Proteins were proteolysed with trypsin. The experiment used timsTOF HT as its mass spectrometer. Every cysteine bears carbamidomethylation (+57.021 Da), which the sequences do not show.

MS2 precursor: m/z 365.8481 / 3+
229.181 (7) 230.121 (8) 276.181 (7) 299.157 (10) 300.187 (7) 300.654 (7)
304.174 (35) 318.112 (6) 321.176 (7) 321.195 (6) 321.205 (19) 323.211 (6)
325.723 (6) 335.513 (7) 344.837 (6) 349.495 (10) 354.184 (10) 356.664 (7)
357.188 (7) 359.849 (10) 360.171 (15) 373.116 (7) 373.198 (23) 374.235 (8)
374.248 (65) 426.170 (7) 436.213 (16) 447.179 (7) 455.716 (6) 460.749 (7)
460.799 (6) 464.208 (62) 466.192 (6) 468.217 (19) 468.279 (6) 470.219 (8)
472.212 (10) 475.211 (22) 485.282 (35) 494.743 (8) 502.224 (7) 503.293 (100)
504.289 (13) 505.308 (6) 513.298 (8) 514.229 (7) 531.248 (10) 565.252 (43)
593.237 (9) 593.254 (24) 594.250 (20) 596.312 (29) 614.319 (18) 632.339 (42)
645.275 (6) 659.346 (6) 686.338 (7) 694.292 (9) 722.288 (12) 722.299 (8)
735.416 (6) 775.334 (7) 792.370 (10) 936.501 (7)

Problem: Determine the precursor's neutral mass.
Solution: That works out to 1094.522 Da: (m/z − 1.00728) × 3.

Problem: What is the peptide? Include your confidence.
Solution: RFCEEARK
Assignment confidence: almost certain

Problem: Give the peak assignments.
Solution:
m/z 276.181: a2
m/z 304.174: b2
m/z 357.188: internal EAR
m/z 359.849: prec-H2O+++
m/z 360.171: prec-NH3+++
m/z 374.248: y3
m/z 436.213: a3
m/z 447.179: b3-NH3
m/z 464.208: b3
m/z 470.219: y7++
m/z 475.211: b7++
m/z 485.282: y4-H2O
m/z 503.293: y4
m/z 565.252: a4
m/z 593.254: b4
m/z 614.319: y5-H2O
m/z 632.339: y5
m/z 694.292: a5
m/z 722.288: b5
m/z 775.334: b6-H2O
m/z 792.370: y6

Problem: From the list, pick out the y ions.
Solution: y3, y4, y5, y6 and y7.

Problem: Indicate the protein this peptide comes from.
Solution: Acetate--CoA ligase [ADP-forming] II subunit alpha (NEF87_004163, A0ABY6HWH2), residues 235 to 242.

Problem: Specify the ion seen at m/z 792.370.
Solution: The identity of the m/z 792.370 peak is y6: the last 6 residues (CEEARK), charge 1+.